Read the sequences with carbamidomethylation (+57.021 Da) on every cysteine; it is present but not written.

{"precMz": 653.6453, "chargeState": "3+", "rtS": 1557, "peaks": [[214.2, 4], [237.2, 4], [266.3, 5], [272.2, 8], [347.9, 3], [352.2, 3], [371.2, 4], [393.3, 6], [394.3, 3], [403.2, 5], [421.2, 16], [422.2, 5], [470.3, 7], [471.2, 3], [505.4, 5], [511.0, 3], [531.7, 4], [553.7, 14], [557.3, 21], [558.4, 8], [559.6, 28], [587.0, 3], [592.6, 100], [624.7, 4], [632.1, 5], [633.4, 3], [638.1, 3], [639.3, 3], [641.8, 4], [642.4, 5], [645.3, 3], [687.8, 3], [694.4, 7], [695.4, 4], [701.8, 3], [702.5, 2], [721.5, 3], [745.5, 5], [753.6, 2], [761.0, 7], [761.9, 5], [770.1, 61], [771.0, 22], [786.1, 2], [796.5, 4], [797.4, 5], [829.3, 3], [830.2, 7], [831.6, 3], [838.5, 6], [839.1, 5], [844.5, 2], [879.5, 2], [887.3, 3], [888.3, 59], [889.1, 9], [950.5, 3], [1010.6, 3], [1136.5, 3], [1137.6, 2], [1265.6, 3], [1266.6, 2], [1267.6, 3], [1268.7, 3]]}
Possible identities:
  SPVHPESSEGEEHSVVPR (confidence 99%)
Molecular formula: C82H127N25O31; Monoisotopic mass: 1957.9130 Da; Intensity explained: 68%; From protein: Filaggrin-2 (Flg2, Q2VIS4); Species: Mus musculus; Precursor neutral mass: 1957.914 Da; Residues the ladder does not order: S1-P2, E6-E9, G10-E11, P17-R18
Matched peaks:
| m/z | ion |
|---|---|
| 272.2 | y2 |
| 371.2 | y3 |
| 421.2 | b4 |
| 422.2 | b4 iso1 |
| 470.3 | y4 |
| 505.4 | y9²⁺ |
| 553.7 | y15-NH3³⁺ or y15-H2O³⁺ |
| 557.3 | y5 |
| 558.4 | y5 iso1 |
| 559.6 | y15³⁺ |
| 592.6 | y16³⁺ |
| 694.4 | y6 |
| 695.4 | y6 iso1 |
| 701.8 | b13²⁺ |
| 721.5 | y13²⁺ |
| 770.1 | y14²⁺ |
| 838.5 | y15²⁺ |
| 844.5 | b16²⁺ |
| 888.3 | y16²⁺ |
| 950.5 | b9 |
| 1136.5 | b11 |
| 1137.6 | b11 iso1 |
| 1265.6 | b12 |
| 1266.6 | b12 iso1 |

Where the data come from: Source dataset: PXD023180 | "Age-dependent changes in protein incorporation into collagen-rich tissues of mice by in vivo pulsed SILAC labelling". The sample is from Mus musculus. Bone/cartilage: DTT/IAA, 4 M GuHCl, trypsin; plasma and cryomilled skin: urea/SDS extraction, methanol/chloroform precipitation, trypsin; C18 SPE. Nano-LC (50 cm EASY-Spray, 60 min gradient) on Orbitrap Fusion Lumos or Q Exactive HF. The sample: treatment: pulsed SILAC heavy lysine diet. Digested with trypsin. For these spectra the fragmentation method was CID. The fragment scans are low resolution (about ±0.5 m/z).